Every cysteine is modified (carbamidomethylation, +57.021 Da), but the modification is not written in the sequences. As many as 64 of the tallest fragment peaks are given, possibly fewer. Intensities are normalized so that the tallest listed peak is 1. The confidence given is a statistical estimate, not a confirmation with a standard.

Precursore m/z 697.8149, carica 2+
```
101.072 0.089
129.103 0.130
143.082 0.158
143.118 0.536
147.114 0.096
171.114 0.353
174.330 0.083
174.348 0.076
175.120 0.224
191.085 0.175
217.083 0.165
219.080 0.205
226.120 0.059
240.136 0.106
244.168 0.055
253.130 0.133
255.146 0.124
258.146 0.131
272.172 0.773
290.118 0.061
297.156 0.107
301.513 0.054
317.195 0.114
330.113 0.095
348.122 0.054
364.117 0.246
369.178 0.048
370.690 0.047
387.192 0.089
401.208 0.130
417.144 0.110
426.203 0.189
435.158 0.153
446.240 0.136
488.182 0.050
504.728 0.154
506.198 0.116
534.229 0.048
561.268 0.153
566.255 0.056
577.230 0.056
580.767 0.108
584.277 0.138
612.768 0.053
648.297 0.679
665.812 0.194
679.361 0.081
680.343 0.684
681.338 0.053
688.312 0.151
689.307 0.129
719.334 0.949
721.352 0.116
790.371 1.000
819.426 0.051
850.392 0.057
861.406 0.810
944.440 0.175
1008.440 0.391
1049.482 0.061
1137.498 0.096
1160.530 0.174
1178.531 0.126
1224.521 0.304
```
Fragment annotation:
m/z 175.120: y1 +R
m/z 317.195: y3 +AA
m/z 446.240: y4 +E
m/z 561.268: y5 +D
m/z 648.297: y6 +S
m/z 719.334: y7 +A
m/z 790.371: y8 +A
m/z 861.406: y9 +A
m/z 1008.440: y10 +M[Oxidation]
m/z 504.728: y10^2
m/z 1137.498: y11 +E
m/z 1224.521: y12 +S
m/z 612.768: y12^2
m/z 171.114: b2 +AV
m/z 258.146: b3 +S
m/z 387.192: b4 +E
m/z 534.229: b5 +M[Oxidation]
m/z 1160.530: y12-CH4SO
m/z 580.767: y12-CH4SO^2
m/z 240.136: b3-H2O
m/z 369.178: b4-H2O
m/z 143.118: a2
m/z 689.307: precursor-NH3^2
m/z 143.082: int. AA
m/z 191.085: int. M[Oxidation]A-CO
m/z 217.083: int. SE
m/z 219.080: int. M[Oxidation]A
m/z 290.118: int. M[Oxidation]AA
m/z 330.113: int. EM[Oxidation]A-H2O
m/z 348.122: int. EM[Oxidation]A
m/z 364.117: int. SEM[Oxidation]
m/z 435.158: int. SEM[Oxidation]A
Candidate peptides:
#1 AVSEM[Oxidation]AAASDEAAR, 0.99
Mods: oxidation on M5 | Elemental formula: C54H91N17O24S | Calculated mass: 1393.6144 Da | Error: +0.6 ppm | Explained intensity: 65% | Cleavages seen: 11 of 13 | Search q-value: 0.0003 | Taxon: Gallus gallus | Neutral mass: 1393.615 Da

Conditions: A survey of the proteomes of about 100 taxonomically diverse organisms from all kingdoms of life (bacteria, archaea, protists, fungi, plants, animals), measured with one standardized workflow using a microstructured chromatography column. Eukaryotic digests were split into 8 high-pH reversed-phase fractions, while prokaryotes were measured as single runs. The data are used to compare proteome composition across species and to train peptide property prediction. The sample: organism: Gallus gallus; fraction: high-pH fraction 7. Enzyme used for proteolysis: trypsin. Fragmentation: HCD; instrument: Q Exactive.